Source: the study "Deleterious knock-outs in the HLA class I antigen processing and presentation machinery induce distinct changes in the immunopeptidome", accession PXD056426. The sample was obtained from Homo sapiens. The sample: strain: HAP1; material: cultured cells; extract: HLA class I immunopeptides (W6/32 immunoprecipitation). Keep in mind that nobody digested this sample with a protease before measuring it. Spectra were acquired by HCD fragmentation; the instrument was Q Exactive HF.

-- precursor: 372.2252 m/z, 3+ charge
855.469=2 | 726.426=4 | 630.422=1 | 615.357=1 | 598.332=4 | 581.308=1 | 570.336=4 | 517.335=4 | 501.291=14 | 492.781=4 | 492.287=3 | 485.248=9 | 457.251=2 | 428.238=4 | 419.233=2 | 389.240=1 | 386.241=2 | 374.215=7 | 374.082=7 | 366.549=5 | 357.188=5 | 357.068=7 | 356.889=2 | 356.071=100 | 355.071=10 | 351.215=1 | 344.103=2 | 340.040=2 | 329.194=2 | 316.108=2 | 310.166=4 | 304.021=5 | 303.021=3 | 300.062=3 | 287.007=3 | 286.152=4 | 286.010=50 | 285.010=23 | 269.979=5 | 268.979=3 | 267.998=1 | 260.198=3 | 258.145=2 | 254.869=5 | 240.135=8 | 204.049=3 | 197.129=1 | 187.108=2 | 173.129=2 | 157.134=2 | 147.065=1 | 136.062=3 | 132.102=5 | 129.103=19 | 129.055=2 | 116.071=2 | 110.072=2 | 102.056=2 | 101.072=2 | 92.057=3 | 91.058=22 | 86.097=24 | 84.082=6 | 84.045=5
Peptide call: REAQIKEKL (99%)
Elemental formula: C48H87N15O15
Theoretical neutral mass: 1113.6506 Da
Precursor error: +2.8 ppm
Explained intensity: 24%
Bonds covered: 7 of 8
Source protein: Tether containing UBX domain for GLUT4 (ASPSCR1, Q9BZE9)
Protein positions: 377-385
Residues whose order the peaks leave open: R1-E2
Assignments:
  132.102 y1 +L
  260.198 y2 +K
  389.240 y3 +E
  517.335 y4 +K
  630.422 y5 +I
  286.152 b2 +RE
  357.188 b3 +A
  485.248 b4 +Q
  598.332 b5 +I
  726.426 b6 +K
  855.469 b7 +E
  428.238 b7(2+)
  492.287 b8(2+) +K
  581.308 b5-NH3
  419.233 b7-H2O(2+)
  329.194 a3
  457.251 a4
  570.336 a5
  366.549 precursor-NH3(3+)
  84.045 imm. E-H2O
  84.082 imm. K-NH3
  86.097 imm. L/I
  101.072 imm. Q
  102.056 imm. E